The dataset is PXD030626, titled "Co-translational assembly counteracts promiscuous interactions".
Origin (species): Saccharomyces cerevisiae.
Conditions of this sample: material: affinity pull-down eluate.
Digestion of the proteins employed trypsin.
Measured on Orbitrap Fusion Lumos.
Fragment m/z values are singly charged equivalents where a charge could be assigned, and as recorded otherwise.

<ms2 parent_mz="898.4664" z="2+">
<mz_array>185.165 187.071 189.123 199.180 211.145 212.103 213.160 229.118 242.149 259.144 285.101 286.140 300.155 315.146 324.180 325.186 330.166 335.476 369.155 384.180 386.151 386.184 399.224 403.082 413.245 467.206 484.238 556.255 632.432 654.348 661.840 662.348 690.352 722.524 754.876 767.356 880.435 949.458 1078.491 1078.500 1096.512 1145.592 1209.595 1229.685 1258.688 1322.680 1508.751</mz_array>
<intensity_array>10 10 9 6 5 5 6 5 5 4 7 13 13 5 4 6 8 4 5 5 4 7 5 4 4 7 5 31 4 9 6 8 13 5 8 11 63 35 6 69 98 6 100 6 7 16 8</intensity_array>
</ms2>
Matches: {"M(+15.99)HTVAPNLSELIGEVIG": "95%"}
PTMs: oxidation on M1
Monoisotopic mass: 1794.9186 Da
Explained intensity: 87%
From protein: Nucleolar protein 56 (NOP56, Q12460)
Taxon: Saccharomyces cerevisiae
Observed mass: 1794.918 Da
Termini: one end was not made by the enzyme
Order not fixed by the main ion series: M1-H2, V4-A5, P6-N7, I16-G17
Interpreted peaks: 189.123 [y2 +IG], 285.101 [b2 +M(+15.99)H], 386.151 [b3 +T], 556.255 [b5 +VA], 767.356 [b7 +PN], 880.435 [b8 +L], 484.238 [b9²⁺ +S], 1096.512 [b10 +E], 1209.595 [b11 +L], 1322.680 [b12 +I], 661.840 [b12²⁺], 690.352 [b13²⁺ +G], 1508.751 [b14 +E], 754.876 [b14²⁺], 399.224 [y4-H2O], 467.206 [b4-H2O], 949.458 [b9-H2O], 1078.500 [b10-H2O], 1145.592 [b11-CH4SO], 1258.688 [b12-CH4SO], 185.165 [int(VI-CO)], 187.071 [int(GE)], 212.103 [int(PN)], 213.160 [int(VI)], 229.118 [int(EV)], 286.140 [int(GEV)], 300.155 [int(IGE)], 325.186 [int(PNL)], 330.166 [int(LSE)], 654.348 [int(PNLSEL)]